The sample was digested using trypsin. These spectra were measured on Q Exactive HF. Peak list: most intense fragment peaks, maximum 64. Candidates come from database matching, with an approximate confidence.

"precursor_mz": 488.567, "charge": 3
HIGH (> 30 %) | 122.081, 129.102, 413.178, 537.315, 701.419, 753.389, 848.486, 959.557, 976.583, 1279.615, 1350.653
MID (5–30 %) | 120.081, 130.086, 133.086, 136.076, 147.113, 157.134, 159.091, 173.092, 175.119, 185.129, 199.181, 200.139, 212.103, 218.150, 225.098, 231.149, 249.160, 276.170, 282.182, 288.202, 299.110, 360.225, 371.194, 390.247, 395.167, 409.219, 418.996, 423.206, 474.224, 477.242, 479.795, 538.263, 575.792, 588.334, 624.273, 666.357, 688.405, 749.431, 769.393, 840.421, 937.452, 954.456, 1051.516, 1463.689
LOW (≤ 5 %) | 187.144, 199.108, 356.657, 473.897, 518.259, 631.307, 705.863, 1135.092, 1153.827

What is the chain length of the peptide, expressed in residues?
13 residues in total.

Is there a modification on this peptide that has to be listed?
None to report.

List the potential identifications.
  HSSTPNSSEFSRK [0.99]

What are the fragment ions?
immonium F at 120.081, y1-H2O at 129.102, y1-NH3 at 130.086, y1 at 147.113, b2 at 225.098, y3 at 390.247, b4-H2O at 395.167, b4 at 413.178, y4 at 537.315, b6 at 624.273, y5 at 666.357, y6 at 753.389, y7 at 840.421, y8 at 954.456, y9 at 1051.516, prec at 1463.689

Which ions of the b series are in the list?
b2, b4 and b6.

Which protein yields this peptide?
Protein SREK1IP1 (SREK1IP1, Q8N9Q2), residues 143 to 155.

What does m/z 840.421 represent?
The annotation at m/z 840.421 is y7, which stands for the last 7 residues (SSEFSRK), charge 1+.